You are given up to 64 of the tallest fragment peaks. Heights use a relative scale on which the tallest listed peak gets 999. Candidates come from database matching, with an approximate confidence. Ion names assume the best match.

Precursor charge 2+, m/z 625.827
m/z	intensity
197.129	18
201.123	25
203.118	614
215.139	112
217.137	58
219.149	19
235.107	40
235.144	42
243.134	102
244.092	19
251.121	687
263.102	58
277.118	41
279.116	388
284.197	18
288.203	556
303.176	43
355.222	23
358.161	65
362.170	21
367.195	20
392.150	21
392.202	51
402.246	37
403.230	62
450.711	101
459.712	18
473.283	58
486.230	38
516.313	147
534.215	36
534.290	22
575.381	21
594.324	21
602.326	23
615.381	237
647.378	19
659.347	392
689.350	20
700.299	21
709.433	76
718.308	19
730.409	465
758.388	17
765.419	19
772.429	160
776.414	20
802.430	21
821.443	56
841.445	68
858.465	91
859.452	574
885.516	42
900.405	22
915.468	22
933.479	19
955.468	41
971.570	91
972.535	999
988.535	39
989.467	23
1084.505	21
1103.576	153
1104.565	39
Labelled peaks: 288.203 [y(2) +LR], 403.230 [y(3) +D], 516.313 [y(4) +L], 615.381 [y(5) +V], 730.409 [y(6) +D], 859.452 [y(7) +Q[+0.9840]], 972.535 [y(8) +L], 1103.576 [y(9) +M], 279.116 [b(2) +FM], 392.202 [b(3) +L], 841.445 [y(7)-H2O], 718.308 [b(6)-NH3], 251.121 [a(2)], 215.139 [internal LQ[+0.9840]-CO], 243.134 [internal LQ[+0.9840]], 358.161 [internal LQ[+0.9840]D]
Candidates, best first:
#1 FMLQ[+0.9840]DVLDLR - 0.70
#2 FMLQ[+0.9840]DVIDLR - 0.25
Precursor neutral mass: 1249.639 Da

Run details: This sample is of Homo sapiens origin. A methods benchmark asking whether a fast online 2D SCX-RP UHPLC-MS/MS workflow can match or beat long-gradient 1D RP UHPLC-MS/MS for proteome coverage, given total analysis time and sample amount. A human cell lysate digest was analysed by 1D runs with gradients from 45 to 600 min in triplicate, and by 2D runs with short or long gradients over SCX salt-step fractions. Experimental condition: run type: fraction series; material: cell lysate tryptic digest; method: 2D SCX-RP UHPLC-MS/MS, long gradients; fraction: SCX 20 mM salt step. Digestion protease: trypsin. The fragments were produced by HCD.